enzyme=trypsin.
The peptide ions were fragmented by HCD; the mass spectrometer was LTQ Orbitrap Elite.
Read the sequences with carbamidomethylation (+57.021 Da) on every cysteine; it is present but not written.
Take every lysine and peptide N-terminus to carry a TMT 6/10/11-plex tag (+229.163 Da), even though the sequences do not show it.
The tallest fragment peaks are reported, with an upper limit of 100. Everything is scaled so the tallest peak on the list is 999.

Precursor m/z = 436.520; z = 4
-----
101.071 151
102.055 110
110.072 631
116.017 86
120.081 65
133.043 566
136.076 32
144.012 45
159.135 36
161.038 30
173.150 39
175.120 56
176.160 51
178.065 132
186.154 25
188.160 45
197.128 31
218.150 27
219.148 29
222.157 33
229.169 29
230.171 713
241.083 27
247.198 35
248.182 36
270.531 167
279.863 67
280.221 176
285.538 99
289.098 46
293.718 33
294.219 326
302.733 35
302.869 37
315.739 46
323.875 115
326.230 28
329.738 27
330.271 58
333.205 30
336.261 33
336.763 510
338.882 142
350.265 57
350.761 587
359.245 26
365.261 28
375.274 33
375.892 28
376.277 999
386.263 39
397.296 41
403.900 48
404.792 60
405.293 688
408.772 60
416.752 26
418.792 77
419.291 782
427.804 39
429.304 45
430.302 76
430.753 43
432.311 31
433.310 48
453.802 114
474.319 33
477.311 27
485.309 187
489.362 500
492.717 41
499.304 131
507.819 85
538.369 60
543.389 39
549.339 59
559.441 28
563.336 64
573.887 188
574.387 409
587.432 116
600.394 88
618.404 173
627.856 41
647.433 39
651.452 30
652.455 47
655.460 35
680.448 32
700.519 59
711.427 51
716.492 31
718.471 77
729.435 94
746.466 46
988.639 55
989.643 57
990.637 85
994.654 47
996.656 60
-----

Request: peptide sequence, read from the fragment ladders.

The precursor is at m/z 436.520, its charge is 4+, and its neutral mass is 1742.051 Da.

y series, read from the C-terminus, starting from water plus a proton (19.018):
y1 376.277: +357.259 = K(+229.16)
y2 489.362: +113.085 = L/I
y3 618.404: +129.042 = E
y4 746.466: +128.062 = Q
Step from the last y ion to MH+: 996.59 = a gap of unknown composition

b ladder from the N-terminus, baseline proton = 1.007:
b1 587.432: +586.425 = K(+229.16) with the terminal +229.16
b2 700.519: +113.087 = L/I

The complement of y 746.466 lies 297.08 from b 700.519: maybe C(+57.02) + H; order not shown

Putting the steps together: KL<gap 297.08>QELK. This is not a full sequence. Leu and Ile weigh the same, so both are written L.

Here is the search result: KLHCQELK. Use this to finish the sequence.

Gap 297.08 -> HC(cam) (297.090)
Calculated mass 1742.048 Da; observed 1742.051 Da.

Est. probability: 99%
Peak assignments: 101.071 (imm(Q)), 102.055 (imm(E)), 110.072 (imm(H)), 133.043 (imm(C(cam))), 230.171 (whole tag), 279.863 (b3 3+), 294.219 (b1 2+), 333.205 (b4 3+), 350.761 (b2 2+), 375.892 (b5 3+), 376.277 (y1), 419.291 (b3 2+), 489.362 (y2), 499.304 (b4 2+), 563.336 (b5 2+), 587.432 (b1), 600.394 (y3-H2O), 618.404 (y3), 627.856 (b6 2+), 700.519 (b2), 729.435 (y4-NH3), 746.466 (y4)